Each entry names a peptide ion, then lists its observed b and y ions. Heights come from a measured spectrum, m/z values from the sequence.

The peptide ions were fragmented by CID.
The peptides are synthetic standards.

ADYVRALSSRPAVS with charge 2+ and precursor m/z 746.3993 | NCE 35
(276.1554 : 1) = y3
(350.1347 : 2) = b3
(352.1903 : 1) = y7^2
(373.2082 : 2) = y4
(395.2163 : 1) = b7^2
(438.7323 : 1) = b8^2
(444.2509 : 1) = y9^2
(449.2031 : 1) = b4
(482.2484 : 1) = b9^2
(522.3015 : 1) = y10^2
(529.3093 : 1) = y5
(560.2989 : 14) = b10^2
(571.8356 : 1) = y11^2
(605.3042 : 4) = b5
(608.8253 : 1) = b11^2
(616.3413 : 3) = y6
(644.3439 : 20) = b12^2
(653.3673 : 100) = y12^2
(676.3413 : 1) = b6
(693.8781 : 12) = b13^2
(703.3734 : 10) = y7
(710.8808 : 1) = y13^2
(789.4254 : 3) = b7
(816.4574 : 5) = y8
(876.4574 : 2) = b8
(887.4945 : 11) = y9
(963.4894 : 2) = b9
(1043.5956 : 1) = y10
(1119.5906 : 1) = b10
(1216.6433 : 1) = b11
(1287.6804 : 1) = b12
(1386.7488 : 1) = b13

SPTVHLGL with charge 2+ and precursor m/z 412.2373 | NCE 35
(132.1019 : 4) = y1
(185.0921 : 44) = b2
(189.1234 : 10) = y2
(220.1368 : 1) = y4^2
(261.6372 : 1) = b5^2
(286.1397 : 3) = b3
(302.2074 : 17) = y3
(318.1792 : 2) = b6^2
(320.1949 : 24) = y6^2
(346.6899 : 13) = b7^2
(368.7213 : 100) = y7^2
(385.2082 : 3) = b4
(439.2664 : 14) = y4
(522.2671 : 13) = b5
(538.3348 : 17) = y5
(635.3511 : 10) = b6
(639.3824 : 65) = y6
(692.3726 : 8) = b7
(736.4352 : 4) = y7

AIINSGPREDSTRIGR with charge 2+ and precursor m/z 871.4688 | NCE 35
(298.2125 : 1) = b3
(345.2245 : 4) = y3
(405.2350 : 1) = b8^2
(412.2554 : 1) = b4
(467.2411 : 1) = y8^2
(499.2875 : 1) = b5
(501.3256 : 1) = y4
(527.2698 : 1) = b10^2
(545.2916 : 1) = y9^2
(556.3090 : 1) = b6
(593.8180 : 2) = y10^2
(602.3733 : 2) = y5
(621.3097 : 1) = b12^2
(622.3287 : 2) = y11^2
(653.3617 : 2) = b7
(665.8447 : 6) = y12^2
(689.4053 : 45) = y6
(699.3602 : 12) = b13^2
(755.9023 : 3) = b14^2
(779.4083 : 2) = y14^2
(784.4130 : 72) = b15^2
(804.4323 : 15) = y7
(809.4628 : 11) = b8
(933.4749 : 2) = y8
(938.5054 : 28) = b9
(1053.5323 : 100) = b10
(1140.5643 : 5) = b11
(1186.6287 : 1) = y10
(1241.6121 : 1) = b12
(1243.6501 : 1) = y11
(1330.6823 : 1) = y12
(1397.7131 : 1) = b13
(1444.7251 : 1) = y13
(1510.7972 : 1) = b14
(1567.8187 : 5) = b15

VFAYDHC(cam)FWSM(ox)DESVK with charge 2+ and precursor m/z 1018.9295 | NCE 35
(318.1812 : 10) = b3
(333.2133 : 13) = y3
(462.2558 : 52) = y4
(481.2445 : 2) = b4
(499.2184 : 1) = y8^2
(577.2828 : 16) = y5
(596.2715 : 18) = b5
(652.7679 : 2) = y10^2
(657.2740 : 1) = b10^2
(721.2974 : 53) = y11^2
(724.3182 : 12) = y6
(730.7917 : 5) = b11^2
(733.3304 : 51) = b6
(778.8109 : 25) = y12^2
(788.3052 : 6) = b12^2
(811.3502 : 75) = y7
(852.8265 : 10) = b13^2
(860.3425 : 48) = y13^2
(893.3610 : 46) = b7
(895.8611 : 66) = y14^2
(896.3425 : 51) = b14^2
(945.8767 : 11) = b15^2
(969.3953 : 40) = y15^2
(997.4295 : 62) = y8
(1040.4294 : 50) = b8
(1144.4979 : 60) = y9
(1226.5088 : 100) = b9
(1304.5286 : 87) = y10
(1313.5408 : 24) = b10
(1441.5875 : 72) = y11
(1460.5762 : 14) = b11
(1556.6145 : 25) = y12
(1575.6031 : 58) = b12
(1704.6458 : 27) = b13
(1719.6777 : 7) = y13
(1790.7148 : 5) = y14
(1791.6777 : 11) = b14
(1890.7462 : 11) = b15

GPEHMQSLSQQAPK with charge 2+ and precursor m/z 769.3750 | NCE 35
(244.1656 : 19) = y2
(284.1241 : 1) = b3
(315.2027 : 11) = y3
(384.1607 : 1) = b7^2
(386.2216 : 1) = y7^2
(421.1830 : 10) = b4
(440.7027 : 1) = b8^2
(443.2613 : 6) = y4
(484.2187 : 1) = b9^2
(548.2480 : 1) = b10^2
(552.2235 : 33) = b5
(559.2872 : 1) = y10^2
(571.3198 : 7) = y5
(612.2773 : 2) = b11^2
(627.8166 : 100) = y11^2
(647.7959 : 5) = b12^2
(658.3519 : 42) = y6
(680.2820 : 27) = b6
(692.3379 : 7) = y12^2
(696.3223 : 3) = b13^2
(740.8643 : 7) = y13^2
(771.4359 : 1) = y7
(858.4680 : 54) = y8
(880.3982 : 27) = b8
(967.4302 : 10) = b9
(986.5266 : 56) = y9
(1095.4888 : 10) = b10
(1117.5670 : 54) = y10
(1223.5474 : 23) = b11
(1254.6260 : 12) = y11
(1294.5845 : 71) = b12
(1383.6686 : 4) = y12
(1391.6372 : 1) = b13

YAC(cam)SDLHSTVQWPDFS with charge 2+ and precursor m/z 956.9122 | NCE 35
(368.1452 : 1) = y3
(395.1384 : 1) = b3
(465.1980 : 39) = y4
(482.1704 : 1) = b4
(518.2136 : 1) = b9^2
(597.1973 : 1) = b5
(602.2751 : 1) = y10^2
(631.7772 : 1) = b11^2
(651.2773 : 29) = y5
(716.3306 : 1) = y12^2
(724.8168 : 5) = b12^2
(759.8466 : 1) = y13^2
(773.3432 : 4) = b13^2
(779.3359 : 13) = y6
(830.8566 : 6) = b14^2
(839.8619 : 2) = y14^2
(847.3403 : 3) = b7
(875.3805 : 1) = y15^2
(878.4043 : 2) = y7
(904.3909 : 37) = b15^2
(979.4520 : 1) = y8
(1035.4200 : 3) = b9
(1066.4840 : 1) = y9
(1134.4884 : 27) = b10
(1203.5430 : 3) = y10
(1262.5470 : 41) = b11
(1316.6270 : 2) = y11
(1431.6539 : 2) = y12
(1448.6263 : 100) = b12
(1518.6859 : 1) = y13
(1660.7061 : 1) = b14
(1678.7166 : 1) = y14

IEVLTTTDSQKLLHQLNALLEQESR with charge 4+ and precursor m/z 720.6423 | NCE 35
(243.1339 : 11) = b2
(260.1297 : 1) = y4^2
(262.1510 : 5) = y2
(324.6510 : 2) = y5^2
(342.2024 : 6) = b3
(381.1931 : 6) = y6^2
(391.1936 : 6) = y3
(455.2864 : 3) = b4
(473.2536 : 1) = y8^2
(517.6144 : 1) = y13^3
(519.2521 : 18) = y4
(527.2945 : 1) = b14^3
(530.2751 : 1) = y9^2
(555.3090 : 4) = y14^3
(556.3341 : 5) = b5
(569.9807 : 3) = b15^3
(598.0074 : 3) = y15^3
(608.8246 : 3) = b11^2
(640.6935 : 1) = y16^3
(645.6897 : 12) = b17^3
(648.2947 : 35) = y5
(657.3818 : 6) = b6
(665.3666 : 2) = b12^2
(669.3688 : 26) = b18^3
(669.7042 : 26) = y17^3
(707.0634 : 22) = b19^3
(741.7291 : 5) = y19^3
(744.7581 : 11) = b20^3
(758.4294 : 1) = b7
(761.3788 : 28) = y6
(775.4117 : 8) = y20^3
(775.9179 : 8) = y13^2
(787.7723 : 18) = b21^3
(790.4381 : 2) = b14^2
(809.0942 : 25) = y21^3
(830.4585 : 1) = b22^3
(832.4600 : 1) = y14^2
(846.7889 : 30) = y22^3
(854.4674 : 4) = b15^2
(873.4564 : 15) = b8
(873.4727 : 15) = b23^3
(874.4629 : 18) = y7
(879.8117 : 100) = y23^3
(896.5074 : 1) = y15^2
(902.4834 : 4) = b24^3
(911.0095 : 1) = b16^2
(922.8259 : 14) = y24^3
(945.5000 : 3) = y8
(968.0309 : 7) = b17^2
(1003.5495 : 51) = b18^2
(1004.0527 : 51) = y17^2
(1060.0916 : 61) = b19^2
(1088.5470 : 1) = b10
(1116.6335 : 21) = b20^2
(1162.6139 : 1) = y20^2
(1172.6270 : 1) = y10
(1181.1548 : 4) = b21^2
(1245.1841 : 1) = b22^2
(1309.7054 : 1) = b23^2
(1383.7352 : 1) = y24^2
(1442.8101 : 1) = b13